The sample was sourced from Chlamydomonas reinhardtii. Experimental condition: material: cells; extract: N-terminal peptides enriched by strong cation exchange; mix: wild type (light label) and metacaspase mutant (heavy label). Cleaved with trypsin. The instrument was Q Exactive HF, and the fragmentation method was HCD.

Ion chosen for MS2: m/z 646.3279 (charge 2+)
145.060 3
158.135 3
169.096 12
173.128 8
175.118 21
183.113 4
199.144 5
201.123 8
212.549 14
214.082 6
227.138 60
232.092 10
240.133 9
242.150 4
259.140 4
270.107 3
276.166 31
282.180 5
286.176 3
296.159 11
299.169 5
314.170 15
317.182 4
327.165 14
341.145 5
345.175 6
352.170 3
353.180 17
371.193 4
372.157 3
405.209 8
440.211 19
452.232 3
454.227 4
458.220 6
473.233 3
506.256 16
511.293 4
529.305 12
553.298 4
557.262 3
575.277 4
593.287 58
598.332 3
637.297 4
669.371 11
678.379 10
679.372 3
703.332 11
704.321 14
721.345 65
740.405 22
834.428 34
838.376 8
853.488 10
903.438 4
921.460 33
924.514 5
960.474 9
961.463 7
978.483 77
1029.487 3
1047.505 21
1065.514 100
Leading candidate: (+42.01)-AISGSLQSTETR
Estimated probability: 0.99
Modified residues: acetylation on the N-terminus; Elemental formula: C52H90N16O22; Precursor mass error: -0.2 ppm; Explained intensity: 79%; Backbone bonds with an ion: 10 of 11; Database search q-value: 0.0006; Source protein: Uncharacterized protein (CHLRE_05g244850v5, A8I5E8); Residues: 2-13; Neutral mass: 1290.641 Da; Residues the ladder does not order: A1-I2
Identified fragments: internal-SG at 145.060, internal-IS-CO at 173.128, y1 at 175.118, internal-IS-H2O at 183.113, a2 at 199.144, internal-IS at 201.123, internal-SGS-H2O at 214.082, b2 at 227.138, internal-SGS at 232.092, internal-LQ at 242.150, y2-NH3 at 259.140, y2 at 276.166, a3 at 286.176, b3-H2O at 296.159, b3 at 314.170, internal-ISGS at 345.175, y6-H2O^2+ at 352.170, b4-H2O at 353.180, b4 at 371.193, y3 at 405.209, b5-H2O at 440.211, y8-H2O^2+ at 452.232, b5 at 458.220, y4 at 506.256, b6-H2O at 553.298, y5-H2O at 575.277, y5 at 593.287, y6-H2O at 703.332, y6-NH3 at 704.321, y6 at 721.345, y7 at 834.428, y8 at 921.460, y9-H2O at 960.474, y9-NH3 at 961.463, y9 at 978.483, y10-H2O at 1047.505, y10 at 1065.514